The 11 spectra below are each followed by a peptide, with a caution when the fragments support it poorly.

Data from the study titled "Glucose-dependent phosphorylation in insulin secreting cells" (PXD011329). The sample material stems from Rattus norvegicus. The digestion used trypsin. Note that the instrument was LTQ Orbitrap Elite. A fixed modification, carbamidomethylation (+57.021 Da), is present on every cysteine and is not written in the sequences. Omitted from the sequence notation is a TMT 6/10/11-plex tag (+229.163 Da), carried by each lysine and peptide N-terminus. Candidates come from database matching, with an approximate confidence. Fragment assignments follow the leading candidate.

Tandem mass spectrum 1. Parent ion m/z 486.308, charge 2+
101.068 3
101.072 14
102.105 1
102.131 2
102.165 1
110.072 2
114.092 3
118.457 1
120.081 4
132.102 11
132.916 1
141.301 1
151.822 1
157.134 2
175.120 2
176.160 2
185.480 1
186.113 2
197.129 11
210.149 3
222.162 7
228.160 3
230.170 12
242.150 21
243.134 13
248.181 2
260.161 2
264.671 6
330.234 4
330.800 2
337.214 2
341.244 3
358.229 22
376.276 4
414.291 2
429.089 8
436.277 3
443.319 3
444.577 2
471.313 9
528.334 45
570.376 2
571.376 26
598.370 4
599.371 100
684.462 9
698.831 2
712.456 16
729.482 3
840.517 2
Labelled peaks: 132.102 y(1), 260.161 y(2), 358.229 b(1), 471.313 b(2), 528.334 b(3), 599.371 b(4), 712.456 b(5), 840.517 b(6), 114.092 y(1)-H2O, 242.150 y(2)-H2O, 243.134 y(2)-NH3, 330.234 a(1), 443.319 a(2), 571.376 a(4), 684.462 a(5), 101.072 imm. Q, 230.170 intact tag
Best candidate: QIGALQL 0.85
Calculated mass: 970.6014 Da; Intensity explained: 77%; Measured neutral mass: 970.601 Da

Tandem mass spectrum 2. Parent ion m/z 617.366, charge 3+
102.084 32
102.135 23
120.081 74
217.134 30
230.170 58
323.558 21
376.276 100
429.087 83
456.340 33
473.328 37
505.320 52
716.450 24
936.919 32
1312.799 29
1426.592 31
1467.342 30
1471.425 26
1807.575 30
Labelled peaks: -
Best candidate: unidentified
Measured neutral mass: 1849.076 Da

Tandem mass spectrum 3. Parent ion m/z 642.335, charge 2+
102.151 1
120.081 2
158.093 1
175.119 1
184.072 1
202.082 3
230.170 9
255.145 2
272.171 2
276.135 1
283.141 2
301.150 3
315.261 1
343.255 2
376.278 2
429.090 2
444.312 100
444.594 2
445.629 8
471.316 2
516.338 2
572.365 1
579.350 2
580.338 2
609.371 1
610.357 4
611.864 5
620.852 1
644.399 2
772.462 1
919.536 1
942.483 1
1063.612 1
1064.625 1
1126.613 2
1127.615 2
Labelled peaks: -
Best candidate: unassigned
Measured neutral mass: 1282.655 Da

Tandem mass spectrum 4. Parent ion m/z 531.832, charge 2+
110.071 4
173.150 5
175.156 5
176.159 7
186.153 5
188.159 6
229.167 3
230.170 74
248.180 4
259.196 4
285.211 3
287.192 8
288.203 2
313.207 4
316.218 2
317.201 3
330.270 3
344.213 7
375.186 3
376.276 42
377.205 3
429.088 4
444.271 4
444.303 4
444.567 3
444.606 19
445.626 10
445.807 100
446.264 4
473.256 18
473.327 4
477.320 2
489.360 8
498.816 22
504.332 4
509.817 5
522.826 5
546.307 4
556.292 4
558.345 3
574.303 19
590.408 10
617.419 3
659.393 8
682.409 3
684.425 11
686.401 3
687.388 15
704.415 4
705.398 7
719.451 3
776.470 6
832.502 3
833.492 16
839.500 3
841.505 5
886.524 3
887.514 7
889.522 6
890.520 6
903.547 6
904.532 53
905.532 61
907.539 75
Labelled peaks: -
Best candidate: unknown
Measured neutral mass: 1061.649 Da

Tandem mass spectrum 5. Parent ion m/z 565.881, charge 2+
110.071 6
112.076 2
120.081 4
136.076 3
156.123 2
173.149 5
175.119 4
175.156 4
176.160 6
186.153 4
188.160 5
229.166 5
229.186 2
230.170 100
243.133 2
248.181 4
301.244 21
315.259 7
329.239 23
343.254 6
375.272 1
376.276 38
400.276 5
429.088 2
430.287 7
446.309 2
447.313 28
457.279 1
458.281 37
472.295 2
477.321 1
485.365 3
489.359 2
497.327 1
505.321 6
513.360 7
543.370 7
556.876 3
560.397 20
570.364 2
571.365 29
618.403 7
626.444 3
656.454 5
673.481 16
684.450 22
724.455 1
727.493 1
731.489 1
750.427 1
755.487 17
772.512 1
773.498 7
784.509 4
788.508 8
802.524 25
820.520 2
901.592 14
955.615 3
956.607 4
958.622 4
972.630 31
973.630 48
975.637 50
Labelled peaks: -
Best candidate: unassigned
Measured neutral mass: 1129.747 Da

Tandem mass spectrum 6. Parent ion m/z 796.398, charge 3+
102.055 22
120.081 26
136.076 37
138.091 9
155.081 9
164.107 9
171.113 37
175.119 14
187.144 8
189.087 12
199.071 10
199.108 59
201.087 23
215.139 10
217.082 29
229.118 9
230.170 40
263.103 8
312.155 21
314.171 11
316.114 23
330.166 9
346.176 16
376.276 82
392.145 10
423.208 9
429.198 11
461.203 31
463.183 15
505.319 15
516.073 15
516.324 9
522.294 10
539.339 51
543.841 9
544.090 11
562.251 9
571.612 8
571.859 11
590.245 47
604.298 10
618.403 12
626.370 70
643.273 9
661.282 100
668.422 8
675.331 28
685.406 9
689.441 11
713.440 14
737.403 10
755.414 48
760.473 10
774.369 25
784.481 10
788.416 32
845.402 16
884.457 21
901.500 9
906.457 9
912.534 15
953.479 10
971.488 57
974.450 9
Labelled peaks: -
Best candidate: unidentified
Measured neutral mass: 2386.172 Da

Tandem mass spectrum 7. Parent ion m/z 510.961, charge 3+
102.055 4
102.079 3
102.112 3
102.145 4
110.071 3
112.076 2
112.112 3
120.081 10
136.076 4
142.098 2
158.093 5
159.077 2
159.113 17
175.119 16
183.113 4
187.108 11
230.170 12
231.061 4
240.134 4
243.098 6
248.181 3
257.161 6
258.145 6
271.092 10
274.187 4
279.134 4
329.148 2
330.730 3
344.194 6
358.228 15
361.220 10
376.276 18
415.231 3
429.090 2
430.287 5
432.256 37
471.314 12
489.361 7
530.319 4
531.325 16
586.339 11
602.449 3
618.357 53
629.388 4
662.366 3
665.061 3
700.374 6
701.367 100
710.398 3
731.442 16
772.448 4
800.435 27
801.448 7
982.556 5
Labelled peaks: -
Best candidate: no peptide assigned
Measured neutral mass: 1529.861 Da

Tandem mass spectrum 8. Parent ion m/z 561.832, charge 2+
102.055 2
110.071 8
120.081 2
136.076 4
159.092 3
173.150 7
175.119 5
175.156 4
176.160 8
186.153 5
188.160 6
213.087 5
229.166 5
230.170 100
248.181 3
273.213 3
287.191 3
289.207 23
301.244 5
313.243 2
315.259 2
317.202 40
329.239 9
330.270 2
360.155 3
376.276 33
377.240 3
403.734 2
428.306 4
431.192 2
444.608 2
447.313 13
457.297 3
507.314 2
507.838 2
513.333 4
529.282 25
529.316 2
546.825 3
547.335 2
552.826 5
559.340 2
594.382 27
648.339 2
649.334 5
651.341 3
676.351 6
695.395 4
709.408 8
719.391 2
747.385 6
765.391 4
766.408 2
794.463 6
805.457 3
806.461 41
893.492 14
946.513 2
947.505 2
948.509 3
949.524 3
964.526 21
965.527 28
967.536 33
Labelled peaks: -
Best candidate: unidentified
Measured neutral mass: 1121.649 Da

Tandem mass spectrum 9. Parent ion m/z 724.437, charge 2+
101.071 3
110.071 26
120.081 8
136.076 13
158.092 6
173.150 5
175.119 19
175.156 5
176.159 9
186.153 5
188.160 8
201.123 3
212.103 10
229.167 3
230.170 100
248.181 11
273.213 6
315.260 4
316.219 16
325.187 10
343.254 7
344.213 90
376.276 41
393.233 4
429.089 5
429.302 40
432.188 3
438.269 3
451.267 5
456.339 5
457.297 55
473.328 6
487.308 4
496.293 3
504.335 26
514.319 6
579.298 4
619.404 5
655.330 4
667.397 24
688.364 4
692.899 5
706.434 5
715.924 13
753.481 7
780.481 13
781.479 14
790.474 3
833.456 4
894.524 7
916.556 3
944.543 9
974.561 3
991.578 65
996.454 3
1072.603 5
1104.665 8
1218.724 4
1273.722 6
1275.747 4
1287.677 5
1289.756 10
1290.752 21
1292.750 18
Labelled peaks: -
Best candidate: no confident match
Measured neutral mass: 1446.859 Da

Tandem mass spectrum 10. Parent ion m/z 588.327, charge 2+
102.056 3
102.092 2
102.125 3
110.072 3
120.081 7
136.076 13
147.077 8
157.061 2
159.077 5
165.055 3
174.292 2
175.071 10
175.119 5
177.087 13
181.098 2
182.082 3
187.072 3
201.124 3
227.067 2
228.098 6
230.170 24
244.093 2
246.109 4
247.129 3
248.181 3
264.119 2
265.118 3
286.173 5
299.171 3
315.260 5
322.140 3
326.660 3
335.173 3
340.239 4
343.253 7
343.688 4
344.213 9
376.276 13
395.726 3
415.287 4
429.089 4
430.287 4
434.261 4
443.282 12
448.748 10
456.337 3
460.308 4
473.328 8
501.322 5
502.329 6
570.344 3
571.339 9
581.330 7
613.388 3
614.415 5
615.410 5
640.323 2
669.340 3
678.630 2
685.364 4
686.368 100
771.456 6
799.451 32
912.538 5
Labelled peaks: -
Best candidate: no reliable match
Measured neutral mass: 1174.639 Da

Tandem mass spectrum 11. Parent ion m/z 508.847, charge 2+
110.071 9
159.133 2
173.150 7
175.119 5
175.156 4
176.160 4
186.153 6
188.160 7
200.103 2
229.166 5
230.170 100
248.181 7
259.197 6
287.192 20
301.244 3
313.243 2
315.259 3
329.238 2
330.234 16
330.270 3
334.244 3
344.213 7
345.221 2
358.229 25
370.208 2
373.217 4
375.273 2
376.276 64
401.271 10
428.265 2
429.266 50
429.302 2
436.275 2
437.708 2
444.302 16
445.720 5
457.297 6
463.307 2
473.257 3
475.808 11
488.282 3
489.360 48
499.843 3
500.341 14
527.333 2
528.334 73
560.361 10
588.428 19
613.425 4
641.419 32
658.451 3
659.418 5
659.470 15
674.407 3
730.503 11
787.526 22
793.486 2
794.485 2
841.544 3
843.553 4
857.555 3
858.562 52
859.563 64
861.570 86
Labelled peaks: -
Best candidate: unassigned
Measured neutral mass: 1015.679 Da